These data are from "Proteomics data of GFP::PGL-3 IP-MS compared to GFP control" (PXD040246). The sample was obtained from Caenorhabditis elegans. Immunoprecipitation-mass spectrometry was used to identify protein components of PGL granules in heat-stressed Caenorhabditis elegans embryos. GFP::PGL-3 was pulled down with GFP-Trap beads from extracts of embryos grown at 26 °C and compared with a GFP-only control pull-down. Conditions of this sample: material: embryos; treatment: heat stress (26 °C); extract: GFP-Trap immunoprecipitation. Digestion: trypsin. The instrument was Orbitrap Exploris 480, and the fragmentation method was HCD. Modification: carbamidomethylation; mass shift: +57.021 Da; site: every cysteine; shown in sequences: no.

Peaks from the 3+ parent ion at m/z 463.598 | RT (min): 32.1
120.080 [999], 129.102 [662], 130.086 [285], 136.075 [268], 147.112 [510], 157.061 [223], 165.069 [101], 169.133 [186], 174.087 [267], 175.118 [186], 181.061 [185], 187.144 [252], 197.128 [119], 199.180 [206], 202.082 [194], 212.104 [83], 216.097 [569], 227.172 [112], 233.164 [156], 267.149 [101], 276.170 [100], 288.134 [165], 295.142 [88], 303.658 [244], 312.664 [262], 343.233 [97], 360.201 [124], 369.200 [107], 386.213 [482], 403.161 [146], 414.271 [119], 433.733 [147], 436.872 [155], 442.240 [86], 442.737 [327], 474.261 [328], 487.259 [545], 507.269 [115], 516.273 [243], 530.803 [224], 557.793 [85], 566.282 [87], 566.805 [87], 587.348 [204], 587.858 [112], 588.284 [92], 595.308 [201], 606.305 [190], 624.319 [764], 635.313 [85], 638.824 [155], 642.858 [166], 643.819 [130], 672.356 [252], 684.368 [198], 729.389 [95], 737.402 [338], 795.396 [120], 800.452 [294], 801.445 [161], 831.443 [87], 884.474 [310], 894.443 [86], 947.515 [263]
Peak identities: y_1 +K 147.11, y_3 +PV 343.23, y_4 +A 414.27, y_6 +EE 672.36, y_7 +K 800.45, y_8 +F 947.52, y_8++ 474.26, y_9++ +L 530.80, y_10++ +L 587.35, b_2 +SQ 216.10, y_1-H2O 129.10, y_1-NH3 130.09, y_11-NH3++ 642.86, imm. F 120.08
Peptide matches:
1) SQLLFKEEAPVK (prob. 99%)
Modified residues: none; Molecular formula: C64H105N15O19; Calculated mass: 1387.7711 Da; Explained intensity: 35%; Neutral mass: 1387.772 Da; Stretches of unproven order: S1-Q2, P10-V11